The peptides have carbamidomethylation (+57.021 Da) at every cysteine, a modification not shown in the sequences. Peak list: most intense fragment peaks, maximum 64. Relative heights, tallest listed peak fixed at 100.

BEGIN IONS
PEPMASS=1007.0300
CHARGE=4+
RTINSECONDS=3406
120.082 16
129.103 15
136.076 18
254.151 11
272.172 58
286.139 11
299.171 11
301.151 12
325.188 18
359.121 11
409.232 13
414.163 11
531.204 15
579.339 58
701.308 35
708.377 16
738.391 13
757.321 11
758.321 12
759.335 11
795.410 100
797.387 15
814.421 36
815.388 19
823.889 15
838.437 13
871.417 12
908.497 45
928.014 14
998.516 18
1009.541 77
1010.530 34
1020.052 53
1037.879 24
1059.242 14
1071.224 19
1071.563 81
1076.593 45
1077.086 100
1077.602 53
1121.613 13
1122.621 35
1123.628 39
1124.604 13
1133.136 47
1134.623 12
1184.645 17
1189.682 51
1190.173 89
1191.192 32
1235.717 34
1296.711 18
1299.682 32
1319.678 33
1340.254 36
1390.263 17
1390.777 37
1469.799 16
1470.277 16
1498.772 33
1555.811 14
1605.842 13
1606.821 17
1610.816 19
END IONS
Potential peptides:
1) VATAQDDITGDGTTSNVLIIGELLKQADLYISEGLHPR at M+1 (confidence 0.65)
2) VATAQDDITGDGTTSN(deam)VLIIGELLKQADLYISEGLHPR (confidence 0.25)
Either deamidation, or the instrument picked a heavier isotope.
Protein: T-complex protein 1 subunit zeta (CCT6A, P40227); Species: Homo sapiens
Assignments under the best match: 136.076 (Imm-Y) | 254.151 (b3-H2O) | 272.172 (y2) | 301.151 (TAQ internal) | 325.188 (b4-H2O) | 359.121 (QDD internal) | 409.232 (y3) | 579.339 (y5) | 701.308 (b7) | 708.377 (y6) | 795.410 (y7) | 908.497 (y8) | 1020.052 (y18^2+) | 1071.563 (y9) | 1076.593 (y19^2+) | 1077.086 (y19^2+ 13C) | 1133.136 (y20^2+) | 1184.645 (y10) | 1189.682 (y21^2+) | 1190.173 (y21^2+ 13C) | 1299.682 (y11) | 1390.263 (y25^2+) | 1390.777 (y25^2+ 13C) | 1498.772 (y13) | 1605.842 (y30^2+) | 1606.821 (b31-NH3^2+)

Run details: Material from Homo sapiens was analysed. For digestion, trypsin was used. Fragmentation method: HCD.